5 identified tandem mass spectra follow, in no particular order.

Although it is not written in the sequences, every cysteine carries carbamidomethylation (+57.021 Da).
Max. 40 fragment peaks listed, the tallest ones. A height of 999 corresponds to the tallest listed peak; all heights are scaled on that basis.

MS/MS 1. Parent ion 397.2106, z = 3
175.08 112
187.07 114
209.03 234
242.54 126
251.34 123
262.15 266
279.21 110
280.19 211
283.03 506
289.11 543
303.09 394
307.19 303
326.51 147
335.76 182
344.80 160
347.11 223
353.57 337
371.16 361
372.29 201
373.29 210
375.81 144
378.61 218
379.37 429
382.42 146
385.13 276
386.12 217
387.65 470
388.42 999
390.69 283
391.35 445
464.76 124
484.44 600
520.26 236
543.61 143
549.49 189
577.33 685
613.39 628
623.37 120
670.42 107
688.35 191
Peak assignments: 175.08 -> y1 | 262.15 -> y2 | 577.33 -> y5 | 289.11 -> y5++ | 353.57 -> y6++ | 382.42 -> y7++ | 484.44 -> b5 | 242.54 -> b5++ | 613.39 -> b6 | 307.19 -> b6++ | 464.76 -> b9++ | 391.35 -> p-H2O+++
Call: AVKQGESEVSR [very high]
Monoisotopic mass: 1188.6099 Da
Bonds covered: 5 of 10
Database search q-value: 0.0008
Taxon: Homo sapiens

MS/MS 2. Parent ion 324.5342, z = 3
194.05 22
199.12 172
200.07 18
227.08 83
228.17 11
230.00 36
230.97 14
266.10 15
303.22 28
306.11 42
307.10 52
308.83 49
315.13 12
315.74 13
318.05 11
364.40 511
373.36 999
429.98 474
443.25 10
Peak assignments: 303.22 -> y2 | 308.83 -> y5++ | 373.36 -> y6++ | 429.98 -> y7++ | 227.08 -> b2 | 364.40 -> y6-H2O++ | 199.12 -> a2
Call: LIEALEKR [high]
Monoisotopic mass: 970.5811 Da
Bonds covered: 4 of 7
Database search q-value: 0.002
Taxon: Homo sapiens

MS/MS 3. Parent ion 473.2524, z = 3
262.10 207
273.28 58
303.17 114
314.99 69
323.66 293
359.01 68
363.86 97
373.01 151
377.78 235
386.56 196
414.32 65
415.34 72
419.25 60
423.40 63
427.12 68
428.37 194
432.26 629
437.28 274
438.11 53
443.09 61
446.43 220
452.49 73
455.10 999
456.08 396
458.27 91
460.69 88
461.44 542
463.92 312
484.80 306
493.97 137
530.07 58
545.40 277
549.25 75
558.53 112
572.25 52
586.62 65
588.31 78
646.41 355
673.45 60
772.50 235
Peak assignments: 303.17 -> y2 | 432.26 -> y3 | 545.40 -> y4 | 273.28 -> y4++ | 646.41 -> y5 | 323.66 -> y5++ | 572.25 -> b5 | 673.45 -> b6 | 772.50 -> b7 | 386.56 -> b7++ | 437.28 -> b8++ | 493.97 -> b9++ | 558.53 -> b10++ | 414.32 -> y3-H2O | 377.78 -> b7-H2O++ | 428.37 -> b8-H2O++ | 484.80 -> b9-H2O++
Call: SHTVFTVTLEQR [very high]
Monoisotopic mass: 1416.7361 Da
Bonds covered: 6 of 11
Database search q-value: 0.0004
Taxon: Homo sapiens

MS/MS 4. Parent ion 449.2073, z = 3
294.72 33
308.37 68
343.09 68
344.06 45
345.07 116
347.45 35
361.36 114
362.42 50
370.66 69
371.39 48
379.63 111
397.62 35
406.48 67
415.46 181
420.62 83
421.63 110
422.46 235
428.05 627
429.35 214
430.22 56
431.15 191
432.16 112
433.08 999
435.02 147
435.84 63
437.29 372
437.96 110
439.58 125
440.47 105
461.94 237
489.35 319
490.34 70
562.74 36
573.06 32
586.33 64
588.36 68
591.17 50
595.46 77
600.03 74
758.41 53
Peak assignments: 361.36 -> y2 | 489.35 -> y3 | 588.36 -> y4 | 600.03 -> y10++ | 758.41 -> b7 | 379.63 -> b7++ | 429.35 -> b8++ | 586.33 -> b10++ | 490.34 -> y3 isotope
Call: M[+15.9949]GQHSSNVQWR [very high]
Monoisotopic mass: 1344.5993 Da
Bonds covered: 5 of 10
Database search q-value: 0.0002
Taxon: Homo sapiens

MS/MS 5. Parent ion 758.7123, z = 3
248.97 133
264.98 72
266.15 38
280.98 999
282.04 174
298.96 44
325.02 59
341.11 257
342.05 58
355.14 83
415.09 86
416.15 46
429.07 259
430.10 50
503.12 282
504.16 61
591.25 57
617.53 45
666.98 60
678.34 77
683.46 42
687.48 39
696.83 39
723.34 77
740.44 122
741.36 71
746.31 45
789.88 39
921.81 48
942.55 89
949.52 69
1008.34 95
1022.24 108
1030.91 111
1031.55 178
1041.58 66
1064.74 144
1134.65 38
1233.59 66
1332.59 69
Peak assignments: 591.25 -> y5 | 678.34 -> y6 | 942.55 -> y8 | 1041.58 -> y9 | 949.52 -> y17++ | 1030.91 -> y18++ | 1134.65 -> b10 | 1233.59 -> b11 | 617.53 -> b11++ | 1332.59 -> b12 | 666.98 -> b12++ | 1008.34 -> b18++ | 1064.74 -> b19++ | 1022.24 -> y18-H2O++ | 789.88 -> b14-H2O++
Call: NVYVADLTEEVVYTSEMALK [high]
Monoisotopic mass: 2273.1137 Da
Bonds covered: 9 of 19
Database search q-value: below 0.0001
Taxon: Homo sapiens

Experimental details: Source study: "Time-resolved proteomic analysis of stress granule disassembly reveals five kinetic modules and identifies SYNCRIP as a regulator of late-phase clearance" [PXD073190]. organism=Homo sapiens. Experimental condition: strain: HEK293T; material: stress granule cores (cells); genotype: Halo-FLAG-G3BP1 expression; treatment: sodium arsenite stress then recovery, VL1 UV crosslinking; dose: 300 µM arsenite, 30 min; extract: anti-FLAG immunoprecipitation of G3BP1-proximal proteins. Protease used: trypsin. MS/MS on LTQ Orbitrap, fragmentation by CID. Fragment m/z values are accurate only to about 0.5.